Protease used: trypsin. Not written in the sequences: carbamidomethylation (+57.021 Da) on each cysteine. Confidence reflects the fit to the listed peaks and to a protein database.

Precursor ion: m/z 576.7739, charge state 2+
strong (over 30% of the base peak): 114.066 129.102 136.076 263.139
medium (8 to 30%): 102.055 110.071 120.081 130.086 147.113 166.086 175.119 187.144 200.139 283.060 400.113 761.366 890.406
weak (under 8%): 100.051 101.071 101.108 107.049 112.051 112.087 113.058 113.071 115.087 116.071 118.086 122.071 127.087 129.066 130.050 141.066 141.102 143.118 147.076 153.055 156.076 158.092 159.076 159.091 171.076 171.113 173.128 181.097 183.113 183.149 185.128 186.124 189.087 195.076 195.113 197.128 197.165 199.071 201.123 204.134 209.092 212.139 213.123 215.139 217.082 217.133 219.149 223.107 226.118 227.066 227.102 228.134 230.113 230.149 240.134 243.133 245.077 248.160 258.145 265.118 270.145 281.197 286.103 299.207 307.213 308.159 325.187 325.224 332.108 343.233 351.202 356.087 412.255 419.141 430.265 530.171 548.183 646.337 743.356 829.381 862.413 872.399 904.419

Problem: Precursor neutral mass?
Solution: 1151.533 Da, which is the difference m/z − 1.00728 multiplied by 2.

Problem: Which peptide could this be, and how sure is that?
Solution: KTISSEDEPF
Assignment confidence: 99%

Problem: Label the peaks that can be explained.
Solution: 263.139 is y2+, 120.081 is Imm-F, 102.055 is Imm-E, 761.366 is b7+, 890.406 is b8+, 166.086 is y1+, 343.233 is b3+, 872.399 is b8-H2O+, 213.123 is b2-NH3+, 419.141 is SSED internal, 332.108 is SED internal, 230.149 is b2+, 212.139 is b2-H2O+, 646.337 is b6+, 743.356 is b7-H2O+, 862.413 is a8+, 412.255 is b4-H2O+, 101.108 is a1+, 325.224 is b3-H2O+, 430.265 is b4+

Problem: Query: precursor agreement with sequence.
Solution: -1.2 ppm, based on a calculated m/z of 576.7746.

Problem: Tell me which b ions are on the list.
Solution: b2, b3, b4, b6, b7 and b8.